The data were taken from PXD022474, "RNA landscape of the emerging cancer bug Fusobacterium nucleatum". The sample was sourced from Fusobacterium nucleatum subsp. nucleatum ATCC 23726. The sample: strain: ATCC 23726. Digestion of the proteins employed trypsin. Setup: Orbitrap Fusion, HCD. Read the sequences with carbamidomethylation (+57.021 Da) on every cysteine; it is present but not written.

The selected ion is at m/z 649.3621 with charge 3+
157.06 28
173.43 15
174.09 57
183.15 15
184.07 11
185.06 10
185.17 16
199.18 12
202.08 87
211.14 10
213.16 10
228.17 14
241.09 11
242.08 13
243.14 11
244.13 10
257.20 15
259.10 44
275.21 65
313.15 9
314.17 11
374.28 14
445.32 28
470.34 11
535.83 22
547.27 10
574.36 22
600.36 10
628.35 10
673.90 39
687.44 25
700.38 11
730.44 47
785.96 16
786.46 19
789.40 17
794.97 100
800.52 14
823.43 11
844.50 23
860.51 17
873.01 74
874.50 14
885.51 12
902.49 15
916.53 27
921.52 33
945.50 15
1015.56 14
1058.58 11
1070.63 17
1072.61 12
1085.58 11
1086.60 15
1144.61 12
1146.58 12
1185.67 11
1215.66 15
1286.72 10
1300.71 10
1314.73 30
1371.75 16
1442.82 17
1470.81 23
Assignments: y2 275.21; y3 374.28; y4 445.32; y5 574.36; y6 687.44; y7 800.52; y10^2 600.36; y11^2 673.90; y12^2 730.44; y13^2 794.97; y14^2 844.50; y15^2 873.01; y16^2 916.53; b2 202.08; b3 259.10; b10 1146.58; y2-H2O 257.20; y12-NH3 1442.82; y13-H2O^2 785.96; y13-NH3^2 786.46; b2-H2O 184.07; b2-NH3 185.06; b3-H2O 241.09; b3-NH3 242.08; a2 174.09; internal-VK 228.17; internal-EI 243.14; internal-SGV 244.13; internal-IEA 314.17
Putative peptide: NSGVEIFRQDIIEAVKK [high, 99%]
PTMs: none
Error: +0.6 ppm
Explained intensity: 62%
Cleavages seen: 13 of 16
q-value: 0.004
Source protein: Met-10+ like-protein (HMPREF0397_0168, D5RAD3)
Measured neutral mass: 1945.064 Da
Residues the ladder does not order: R8-D10